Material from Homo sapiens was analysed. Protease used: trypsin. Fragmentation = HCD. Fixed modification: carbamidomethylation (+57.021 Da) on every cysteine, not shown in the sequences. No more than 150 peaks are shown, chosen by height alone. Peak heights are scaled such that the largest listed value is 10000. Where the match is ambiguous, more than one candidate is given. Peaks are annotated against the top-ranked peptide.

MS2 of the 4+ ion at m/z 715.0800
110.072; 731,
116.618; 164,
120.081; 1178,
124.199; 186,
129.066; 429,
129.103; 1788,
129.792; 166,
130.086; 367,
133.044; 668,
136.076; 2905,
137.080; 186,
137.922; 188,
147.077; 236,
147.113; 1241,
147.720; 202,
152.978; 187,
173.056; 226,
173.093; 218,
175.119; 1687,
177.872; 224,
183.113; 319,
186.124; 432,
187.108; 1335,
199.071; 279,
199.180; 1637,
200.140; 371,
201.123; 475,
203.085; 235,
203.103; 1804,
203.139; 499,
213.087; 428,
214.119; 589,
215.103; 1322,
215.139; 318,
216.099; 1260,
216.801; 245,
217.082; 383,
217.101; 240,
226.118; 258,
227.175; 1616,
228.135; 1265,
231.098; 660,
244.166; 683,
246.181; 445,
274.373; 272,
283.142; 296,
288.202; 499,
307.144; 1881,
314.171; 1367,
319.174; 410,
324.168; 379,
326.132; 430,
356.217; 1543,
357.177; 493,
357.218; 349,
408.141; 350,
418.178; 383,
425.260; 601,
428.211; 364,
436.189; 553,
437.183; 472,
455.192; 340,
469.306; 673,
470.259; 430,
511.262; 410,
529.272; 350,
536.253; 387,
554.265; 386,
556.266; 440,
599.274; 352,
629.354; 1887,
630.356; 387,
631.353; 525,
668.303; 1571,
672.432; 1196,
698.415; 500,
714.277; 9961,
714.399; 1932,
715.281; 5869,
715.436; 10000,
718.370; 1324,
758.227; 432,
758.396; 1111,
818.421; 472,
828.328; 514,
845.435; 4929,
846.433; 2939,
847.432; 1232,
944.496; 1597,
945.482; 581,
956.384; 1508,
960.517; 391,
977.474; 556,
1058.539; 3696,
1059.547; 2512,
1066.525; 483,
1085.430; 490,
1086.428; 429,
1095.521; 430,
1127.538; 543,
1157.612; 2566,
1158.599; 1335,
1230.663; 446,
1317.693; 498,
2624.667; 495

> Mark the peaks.
y1 +R	175.119
y2 +L	288.202
y3 +H	425.260
y5 +GF	629.354
y6 +E	758.396
y7 +S	845.435
y8 +V	944.496
y9 +N	1058.539
y10 +V	1157.612
y19^2	1095.521
b2 +TE	231.098
b4 +SH	455.192
b5 +V	554.265
b6 +N	668.303
b7 +C	828.328
b8 +Q	956.384
b9 +E	1085.430
b2-18	213.087
b4-18	437.183
b5-18	536.253
a2	203.103
int VDV	314.171
int SHV	324.168
H immonium	110.072
F immonium	120.081
C(cam) immonium	133.044
y5+i	630.356
y7+i	846.433
y7+2i	847.432
y9+i	1059.547
b9+i	1086.428

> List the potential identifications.
TESHVNCQESSQVDVVNVSEGFHLR
Conf.: strong, 90%